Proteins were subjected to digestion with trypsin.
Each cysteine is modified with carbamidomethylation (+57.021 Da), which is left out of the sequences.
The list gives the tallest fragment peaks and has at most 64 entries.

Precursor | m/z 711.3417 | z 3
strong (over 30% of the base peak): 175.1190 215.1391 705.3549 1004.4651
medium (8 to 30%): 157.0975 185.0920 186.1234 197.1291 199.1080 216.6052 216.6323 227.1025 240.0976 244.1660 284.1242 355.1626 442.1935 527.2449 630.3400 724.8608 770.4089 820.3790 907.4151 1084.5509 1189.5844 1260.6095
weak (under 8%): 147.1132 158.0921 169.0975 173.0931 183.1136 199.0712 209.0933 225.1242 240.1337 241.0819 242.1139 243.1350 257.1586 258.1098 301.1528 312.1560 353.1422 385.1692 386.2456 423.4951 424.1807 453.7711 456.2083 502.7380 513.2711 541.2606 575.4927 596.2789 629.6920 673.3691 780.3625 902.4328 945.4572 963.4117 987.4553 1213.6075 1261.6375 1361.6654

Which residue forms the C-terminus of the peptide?
It is arginine (R).

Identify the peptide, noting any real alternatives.
ELSPEQSTAGKPSDGSSALDR, confident, 99%

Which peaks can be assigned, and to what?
{"y1": 175.12, "y7": 705.35, "y8": 820.38, "y9": 907.42, "y10": 1004.47, "y10++": 502.74, "y12": 1189.58, "y13": 1260.61, "y14": 1361.67, "y15++": 724.86, "y19++": 945.46, "b2": 243.14, "y1-NH3": 158.09, "y10-NH3": 987.46, "y16-NH3++": 780.36, "b2-H2O": 225.12, "b3-H2O": 312.16, "a2": 215.14, "int SP-CO": 157.10, "int TA": 173.09, "int SP": 185.09, "int GK": 186.12, "int PE-CO": 199.11, "int PE-H2O": 209.09, "int PE": 227.10, "int EQ-H2O": 240.10, "int EQ": 258.11, "int PEQ": 355.16, "int SPEQ": 442.19}